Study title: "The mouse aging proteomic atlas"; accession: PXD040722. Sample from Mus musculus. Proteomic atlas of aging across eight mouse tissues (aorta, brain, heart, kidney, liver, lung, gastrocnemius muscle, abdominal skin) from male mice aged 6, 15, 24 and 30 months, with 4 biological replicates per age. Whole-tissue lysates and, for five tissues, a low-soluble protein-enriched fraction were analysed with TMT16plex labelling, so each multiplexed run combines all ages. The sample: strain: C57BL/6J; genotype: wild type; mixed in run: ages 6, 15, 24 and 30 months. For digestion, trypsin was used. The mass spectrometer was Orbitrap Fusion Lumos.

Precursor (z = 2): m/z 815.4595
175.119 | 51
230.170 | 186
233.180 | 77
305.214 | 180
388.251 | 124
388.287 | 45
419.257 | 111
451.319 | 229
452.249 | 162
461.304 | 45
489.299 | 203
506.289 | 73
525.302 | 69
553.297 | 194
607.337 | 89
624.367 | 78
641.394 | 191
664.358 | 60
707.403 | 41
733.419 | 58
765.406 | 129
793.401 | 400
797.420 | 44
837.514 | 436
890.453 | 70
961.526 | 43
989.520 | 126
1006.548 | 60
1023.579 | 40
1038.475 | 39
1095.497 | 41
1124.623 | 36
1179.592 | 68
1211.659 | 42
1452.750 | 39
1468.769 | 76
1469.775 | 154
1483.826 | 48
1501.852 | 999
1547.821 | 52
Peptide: (+304.21)-NSTGEPVW(+3.99)K(+304.21) (fairly confident, 90%)
Modifications: a TMTpro tag on the N-terminus, oxidation to kynurenine on W8 and a TMTpro tag on K9
Chemical formula: C60[13C]14H118N14[15N]4O22
Calculated mass: 1628.9019 Da
Matched intensity: 47%
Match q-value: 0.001
Protein's organism: Mus musculus
Interpreted peaks: 837.514 = y(4) | 793.401 = b(5) | 451.319 = y(1) | 641.394 = y(2) | 305.214 = whole tag | 765.406 = a(5) | 989.520 = b(7) | 419.257 = b(1) | 607.337 = b(3) | 624.367 = y(2)-17 | 506.289 = b(2) | 890.453 = b(6) | 1179.592 = b(8) | 1006.548 = y(6)-17 | 664.358 = b(4) | 961.526 = a(7) | 1211.659 = y(8) | 1023.579 = y(6) | 1124.623 = y(7)